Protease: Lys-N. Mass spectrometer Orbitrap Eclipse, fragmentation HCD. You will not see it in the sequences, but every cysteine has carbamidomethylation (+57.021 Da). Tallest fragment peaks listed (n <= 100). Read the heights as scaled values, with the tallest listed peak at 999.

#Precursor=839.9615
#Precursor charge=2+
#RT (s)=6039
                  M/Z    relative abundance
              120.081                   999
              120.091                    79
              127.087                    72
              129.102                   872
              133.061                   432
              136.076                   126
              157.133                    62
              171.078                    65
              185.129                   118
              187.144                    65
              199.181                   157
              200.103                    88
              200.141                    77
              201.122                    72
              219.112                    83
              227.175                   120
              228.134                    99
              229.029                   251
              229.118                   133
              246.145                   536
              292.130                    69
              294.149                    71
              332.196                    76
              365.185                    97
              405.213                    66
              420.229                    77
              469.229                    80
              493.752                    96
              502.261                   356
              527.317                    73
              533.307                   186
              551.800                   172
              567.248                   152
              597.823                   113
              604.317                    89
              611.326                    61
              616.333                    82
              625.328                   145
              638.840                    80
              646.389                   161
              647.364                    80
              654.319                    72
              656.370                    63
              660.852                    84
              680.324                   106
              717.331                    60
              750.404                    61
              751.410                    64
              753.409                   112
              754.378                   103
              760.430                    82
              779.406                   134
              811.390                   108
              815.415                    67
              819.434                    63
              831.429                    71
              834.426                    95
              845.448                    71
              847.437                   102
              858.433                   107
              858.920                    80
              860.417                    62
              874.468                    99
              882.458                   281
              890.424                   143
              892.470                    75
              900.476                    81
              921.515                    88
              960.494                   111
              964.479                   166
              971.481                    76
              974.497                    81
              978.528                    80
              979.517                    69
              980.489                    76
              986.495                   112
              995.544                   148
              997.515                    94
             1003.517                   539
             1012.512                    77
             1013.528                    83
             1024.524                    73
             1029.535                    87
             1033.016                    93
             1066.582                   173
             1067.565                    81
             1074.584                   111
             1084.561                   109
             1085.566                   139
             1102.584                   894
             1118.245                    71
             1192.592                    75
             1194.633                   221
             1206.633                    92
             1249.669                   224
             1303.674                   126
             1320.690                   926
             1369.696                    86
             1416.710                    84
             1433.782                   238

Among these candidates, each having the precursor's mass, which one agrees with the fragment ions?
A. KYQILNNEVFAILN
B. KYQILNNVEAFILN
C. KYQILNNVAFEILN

Answer: A (KYQILNNEVFAILN). Matched b and y ions per candidate: 16 for A, 12 for B and 10 for C.

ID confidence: 0.99
Explained peaks:
  120.08 imm. F
  133.06 y1
  136.08 imm. Y
  157.13 AI-CO internal
  185.13 AI internal
  199.18 IL-CO internal
  219.11 FA internal
  227.18 IL internal
  228.13 y2-H2O
  229.12 y2-NH3
  246.15 y2
  292.13 YQ internal
  332.20 FAI internal
  405.21 YQI internal
  420.23 b3
  493.75 b8-NH3++
  502.26 b8++
  533.31 b4
  551.80 b9++
  616.33 b10-H2O++
  625.33 b10++
  646.39 b5
  660.85 b11++
  760.43 b6
  874.47 b7
  986.50 b8-NH3
  1003.52 b8
  1074.58 a9
  1084.56 b9-H2O
  1085.57 b9-NH3
  1102.58 b9
  1249.67 b10
  1303.67 b11-NH3
  1320.69 b11
  1433.78 b12